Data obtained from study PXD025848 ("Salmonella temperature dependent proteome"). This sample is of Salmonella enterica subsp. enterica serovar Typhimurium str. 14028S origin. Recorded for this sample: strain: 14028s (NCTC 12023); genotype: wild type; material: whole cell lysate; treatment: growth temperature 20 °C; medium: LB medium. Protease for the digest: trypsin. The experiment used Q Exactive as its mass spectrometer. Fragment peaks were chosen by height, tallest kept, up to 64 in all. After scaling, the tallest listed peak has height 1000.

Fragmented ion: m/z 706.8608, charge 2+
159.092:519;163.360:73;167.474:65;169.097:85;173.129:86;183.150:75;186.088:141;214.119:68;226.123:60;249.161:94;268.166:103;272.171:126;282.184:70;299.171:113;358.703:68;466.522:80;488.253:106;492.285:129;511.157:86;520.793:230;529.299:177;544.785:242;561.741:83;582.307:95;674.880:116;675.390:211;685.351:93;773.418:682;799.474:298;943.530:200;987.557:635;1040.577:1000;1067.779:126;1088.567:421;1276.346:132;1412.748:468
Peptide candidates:
1. ADWPAVSVVSEPR (prob. 90%)
Modified residues: none
Molecular formula: C63H97N17O20
Calculated mass: 1411.7096 Da
Precursor error: -1.8 ppm
Share of listed intensity explained: 40%
Precursor neutral mass: 1411.707 Da
Labelled peaks: imm W (159.092); int(PAV) (268.166); y2 (272.171); y4 (488.253); y10(2+) (520.793); y7 (773.418); y9 (943.530); y10 (1040.577)